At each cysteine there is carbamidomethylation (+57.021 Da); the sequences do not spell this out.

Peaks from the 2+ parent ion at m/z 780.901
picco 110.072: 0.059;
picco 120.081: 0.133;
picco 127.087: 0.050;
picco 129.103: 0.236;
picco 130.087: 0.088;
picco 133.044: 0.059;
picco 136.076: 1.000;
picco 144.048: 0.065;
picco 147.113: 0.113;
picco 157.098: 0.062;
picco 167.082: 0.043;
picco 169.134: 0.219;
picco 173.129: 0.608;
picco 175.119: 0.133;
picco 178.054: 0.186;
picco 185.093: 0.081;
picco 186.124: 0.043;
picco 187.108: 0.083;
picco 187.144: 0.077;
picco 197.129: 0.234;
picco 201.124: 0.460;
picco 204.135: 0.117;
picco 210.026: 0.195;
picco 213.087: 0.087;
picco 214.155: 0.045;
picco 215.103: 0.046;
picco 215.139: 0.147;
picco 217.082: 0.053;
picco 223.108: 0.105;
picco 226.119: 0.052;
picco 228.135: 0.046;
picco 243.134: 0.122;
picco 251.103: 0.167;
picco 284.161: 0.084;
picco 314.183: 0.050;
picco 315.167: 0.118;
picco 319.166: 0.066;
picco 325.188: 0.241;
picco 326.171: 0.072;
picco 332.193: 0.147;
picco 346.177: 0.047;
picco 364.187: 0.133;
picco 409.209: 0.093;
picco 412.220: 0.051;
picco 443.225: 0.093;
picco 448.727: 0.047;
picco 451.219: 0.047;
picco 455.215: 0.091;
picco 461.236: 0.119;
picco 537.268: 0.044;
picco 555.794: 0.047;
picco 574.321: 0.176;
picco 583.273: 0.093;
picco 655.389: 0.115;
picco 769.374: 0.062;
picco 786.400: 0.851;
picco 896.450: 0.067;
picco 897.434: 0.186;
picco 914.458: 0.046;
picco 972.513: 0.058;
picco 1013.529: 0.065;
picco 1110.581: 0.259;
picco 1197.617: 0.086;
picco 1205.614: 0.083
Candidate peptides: {"SLYSPVQPDIEQGK": "99%"}
Monoisotopic mass: 1559.7831 Da
Backbone bonds with an ion: 11 of 13
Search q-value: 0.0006
Precursor neutral mass: 1559.787 Da
Residues whose order the peaks leave open: S1-L2, P8-D9
Fragment annotation:
* 129.103 = y1-H2O
* 130.087 = y1-NH3
* 136.076 = immonium Y
* 147.113 = y1
* 157.098 = int(SP-CO)
* 167.082 = int(SP-H2O)
* 169.134 = int(PV-CO)
* 173.129 = a2
* 185.093 = int(SP)
* 186.124 = y2-H2O
* 187.108 = y2-NH3
* 197.129 = int(PV)
* 201.124 = b2
* 204.135 = y2
* 213.087 = int(PD)
* 215.139 = int(IE-CO)
* 223.108 = int(YS-CO)
* 226.119 = int(QP)
* 228.135 = int(VQ)
* 243.134 = int(IE)
* 251.103 = int(YS)
* 284.161 = int(SPV)
* 314.183 = y3-H2O
* 315.167 = y3-NH3
* 325.188 = int(PVQ)
* 326.171 = int(PDI)
* 332.193 = y3
* 346.177 = b3-H2O
* 364.187 = b3
* 412.220 = int(SPVQ)
* 443.225 = y4-H2O
* 448.727 = y8-H2O 2+
* 451.219 = b4
* 455.215 = int(PDIE)
* 461.236 = y4
* 537.268 = int(PVQPD)
* 555.794 = y10 2+
* 574.321 = y5
* 583.273 = int(PDIEQ)
* 769.374 = y7-NH3
* 786.400 = y7
* 896.450 = y8-H2O
* 897.434 = y8-NH3
* 914.458 = y8
* 1013.529 = y9
* 1110.581 = y10
* 1197.617 = y11

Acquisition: The proteins underwent trypsin digestion. Data were collected with HCD fragmentation on Q Exactive.